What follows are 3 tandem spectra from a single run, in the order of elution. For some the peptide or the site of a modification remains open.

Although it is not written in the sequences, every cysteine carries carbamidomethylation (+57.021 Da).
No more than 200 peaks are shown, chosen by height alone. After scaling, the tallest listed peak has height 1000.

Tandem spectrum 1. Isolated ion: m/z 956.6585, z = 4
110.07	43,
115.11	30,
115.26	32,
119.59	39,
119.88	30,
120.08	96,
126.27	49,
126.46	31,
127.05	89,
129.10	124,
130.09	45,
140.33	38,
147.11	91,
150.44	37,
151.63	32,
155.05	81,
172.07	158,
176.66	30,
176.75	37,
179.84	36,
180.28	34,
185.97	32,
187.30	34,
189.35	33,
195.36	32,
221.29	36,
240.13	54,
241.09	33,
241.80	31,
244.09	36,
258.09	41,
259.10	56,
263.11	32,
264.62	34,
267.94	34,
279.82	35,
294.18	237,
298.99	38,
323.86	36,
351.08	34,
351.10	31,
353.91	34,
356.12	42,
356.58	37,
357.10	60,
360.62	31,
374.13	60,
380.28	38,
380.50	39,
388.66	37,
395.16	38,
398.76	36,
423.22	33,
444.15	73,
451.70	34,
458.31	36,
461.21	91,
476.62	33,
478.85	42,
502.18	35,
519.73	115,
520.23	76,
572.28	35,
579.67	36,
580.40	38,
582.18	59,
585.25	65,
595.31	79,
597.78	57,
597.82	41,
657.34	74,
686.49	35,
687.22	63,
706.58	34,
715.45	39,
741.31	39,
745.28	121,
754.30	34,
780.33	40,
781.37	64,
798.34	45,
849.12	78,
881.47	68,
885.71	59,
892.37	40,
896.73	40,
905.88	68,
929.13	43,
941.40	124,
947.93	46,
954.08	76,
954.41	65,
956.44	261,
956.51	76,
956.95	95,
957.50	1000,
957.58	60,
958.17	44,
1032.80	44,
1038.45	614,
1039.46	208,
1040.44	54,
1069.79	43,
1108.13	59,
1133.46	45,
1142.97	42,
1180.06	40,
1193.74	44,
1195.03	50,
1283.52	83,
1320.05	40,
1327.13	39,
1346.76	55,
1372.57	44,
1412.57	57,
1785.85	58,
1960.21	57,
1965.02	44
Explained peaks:
110.07 imm H
120.08 imm F
129.10 y1-H2O
130.09 y1-NH3
147.11 y1
155.05 b2-NH3
172.07 b2
241.09 b3-H2O
244.09 internal-DQ
258.09 internal-PC
259.10 b3
294.18 y2
356.12 b4-H2O
357.10 b4-NH3
374.13 b4
395.16 internal-HQE
423.22 y3
444.15 internal-PCGE
502.18 b5
519.73 y9++
520.23 y9++ isotope
585.25 y10++
595.31 y5
687.22 b7-NH3
781.37 y7
885.71 b23+++
905.88 b16++
941.40 y8
954.08 y24+++
954.41 y24+++ isotope
1038.45 y9
1039.46 y9 isotope
1069.79 y27+++
1108.13 y28+++
1133.46 b20-H2O++
1283.52 y11
1412.57 y12
Peptide call: GNSDQDSFLHEN[Deamidated]SLHQEESQKENMPCGETAEFK, probability 0.40; else GNSDQDSFLHENSLHQ[Deamidated]EESQKENMPCGETAEFK, probability 0.30; else GNSDQ[Deamidated]DSFLHENSLHQEESQKENMPCGETAEFK, probability 0.15; else GNSDQDSFLHENSLHQEESQ[Deamidated]KENMPCGETAEFK, probability 0.10
Precursor neutral mass: 3822.605 Da

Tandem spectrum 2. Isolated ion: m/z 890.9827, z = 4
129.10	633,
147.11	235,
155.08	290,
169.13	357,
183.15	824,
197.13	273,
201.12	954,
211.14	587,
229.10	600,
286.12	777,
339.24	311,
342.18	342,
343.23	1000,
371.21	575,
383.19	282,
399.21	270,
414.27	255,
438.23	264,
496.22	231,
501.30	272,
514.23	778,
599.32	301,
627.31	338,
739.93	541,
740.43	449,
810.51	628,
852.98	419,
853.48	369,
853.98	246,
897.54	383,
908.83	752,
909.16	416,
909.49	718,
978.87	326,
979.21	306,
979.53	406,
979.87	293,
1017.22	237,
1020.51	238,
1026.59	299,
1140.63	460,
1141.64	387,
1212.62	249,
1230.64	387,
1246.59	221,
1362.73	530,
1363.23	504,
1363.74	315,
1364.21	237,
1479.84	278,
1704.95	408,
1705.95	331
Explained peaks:
129.10 y1-H2O
147.11 y1
155.08 internal-GP
169.13 internal-PV-CO
183.15 internal-IP-CO
197.13 internal-PV
201.12 a2
211.14 internal-IP
229.10 internal-PM
286.12 internal-GPM
339.24 internal-PLK
342.18 internal-PMI
343.23 y3
383.19 b4
399.21 internal-LGPM
414.27 y4
496.22 b5-H2O
501.30 y5
514.23 b5
599.32 a6
627.31 b6
739.93 y14++
740.43 y14++ isotope
810.51 y8
852.98 y16++
853.48 y16++ isotope
853.98 y16++ 2nd isotope
897.54 y9
908.83 y25+++
909.16 y25+++ isotope
909.49 y25+++ 2nd isotope
978.87 y27+++
979.21 y27+++ isotope
1026.59 y10
1140.63 y11
1141.64 y11 isotope
1362.73 y25++
1363.23 y25++ isotope
1363.74 y25++ 2nd isotope
1704.95 y16
1705.95 y16 isotope
Peptide call: DLGPMIPLPVKDQDHTVPEPLKNESPVISAPVK, probability 0.90
Mods: none; Share of listed intensity explained: 85%; Precursor neutral mass: 3559.902 Da

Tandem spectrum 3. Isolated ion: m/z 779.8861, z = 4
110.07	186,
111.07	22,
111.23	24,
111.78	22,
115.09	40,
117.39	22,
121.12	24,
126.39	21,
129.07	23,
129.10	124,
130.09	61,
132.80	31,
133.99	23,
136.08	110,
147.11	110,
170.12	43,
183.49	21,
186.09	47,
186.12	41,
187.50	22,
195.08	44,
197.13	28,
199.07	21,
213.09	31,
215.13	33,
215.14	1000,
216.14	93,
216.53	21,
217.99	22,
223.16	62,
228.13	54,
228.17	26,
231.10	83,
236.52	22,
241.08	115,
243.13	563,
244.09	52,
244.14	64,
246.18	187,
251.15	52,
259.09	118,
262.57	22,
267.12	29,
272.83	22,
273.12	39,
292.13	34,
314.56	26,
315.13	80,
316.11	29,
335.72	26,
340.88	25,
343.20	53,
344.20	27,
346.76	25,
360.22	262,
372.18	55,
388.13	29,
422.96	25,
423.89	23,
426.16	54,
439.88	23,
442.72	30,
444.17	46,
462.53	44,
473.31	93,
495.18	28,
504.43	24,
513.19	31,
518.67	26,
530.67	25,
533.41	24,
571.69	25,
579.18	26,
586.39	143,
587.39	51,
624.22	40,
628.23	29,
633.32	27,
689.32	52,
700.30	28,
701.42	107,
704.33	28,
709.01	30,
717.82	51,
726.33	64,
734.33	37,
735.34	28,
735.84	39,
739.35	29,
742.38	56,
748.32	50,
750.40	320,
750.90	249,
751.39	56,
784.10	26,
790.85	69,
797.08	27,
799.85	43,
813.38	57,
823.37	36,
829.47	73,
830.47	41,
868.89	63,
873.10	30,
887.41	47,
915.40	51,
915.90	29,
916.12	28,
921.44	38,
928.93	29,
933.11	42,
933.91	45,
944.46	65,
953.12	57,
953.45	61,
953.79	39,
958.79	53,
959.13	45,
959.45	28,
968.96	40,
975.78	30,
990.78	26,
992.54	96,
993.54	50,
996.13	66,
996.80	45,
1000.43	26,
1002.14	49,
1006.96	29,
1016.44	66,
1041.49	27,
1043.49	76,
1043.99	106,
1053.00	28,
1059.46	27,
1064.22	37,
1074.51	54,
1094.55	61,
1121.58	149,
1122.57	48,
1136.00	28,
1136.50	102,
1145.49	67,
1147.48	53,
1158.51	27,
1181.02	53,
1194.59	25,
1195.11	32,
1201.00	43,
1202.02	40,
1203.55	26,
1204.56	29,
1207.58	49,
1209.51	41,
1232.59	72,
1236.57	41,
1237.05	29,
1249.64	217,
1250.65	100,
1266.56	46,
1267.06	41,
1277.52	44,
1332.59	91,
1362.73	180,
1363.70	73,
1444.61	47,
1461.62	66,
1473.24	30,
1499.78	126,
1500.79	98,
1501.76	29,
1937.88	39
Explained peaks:
110.07 imm H
111.07 imm H isotope
129.10 y1-H2O
130.09 y1-NH3
136.08 imm Y
147.11 y1
215.14 a2
216.14 a2 isotope
223.16 internal-HL-CO
228.13 internal-LN
228.17 y2-H2O
231.10 internal-EE-CO
241.08 internal-EE-H2O
243.13 b2
244.09 internal-QD
244.14 b2 isotope
246.18 y2
251.15 internal-HL
259.09 internal-EE
292.13 internal-YQ
316.11 internal-EEG
343.20 y3-NH3
344.20 y3-NH3 isotope
360.22 y3
372.18 b3
388.13 internal-EEE
473.31 y4
586.39 y5
587.39 y5 isotope
701.42 y6
750.40 y12++
750.90 y12++ isotope
751.39 y12++ 2nd isotope
829.47 y7
830.47 y7 isotope
868.89 b15-H2O++
887.41 b8
992.54 y8
993.54 y8 isotope
1121.58 y9
1136.00 b19-NH3++
1249.64 y10
1250.65 y10 isotope
1362.73 y11
1444.61 b13-NH3
1499.78 y12
1500.79 y12 isotope
Peptide call: LEEEGQ[Deamidated]SLKDEMARHLQEYQDLLNVK, probability 0.85; else LEEEGQSLKDEMAR[Deamidated]HLQEYQDLLNVK, probability 0.10
Mods: deamidation on Q6; Share of listed intensity explained: 55%; Precursor neutral mass: 3115.515 Da

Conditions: The sample derives from Homo sapiens. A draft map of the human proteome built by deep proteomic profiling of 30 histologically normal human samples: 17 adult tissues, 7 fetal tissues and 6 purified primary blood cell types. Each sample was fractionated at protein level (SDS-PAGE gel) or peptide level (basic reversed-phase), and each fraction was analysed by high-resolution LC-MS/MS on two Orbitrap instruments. Sample conditions: clinical group: histologically normal; time: adult; material: spinal cord; extract: basic reversed-phase peptide fractionation; method: basic reversed-phase fractionation, LTQ Orbitrap Elite; fraction: 17. Proteins were digested with trypsin. Tandem mass spectra were obtained by HCD.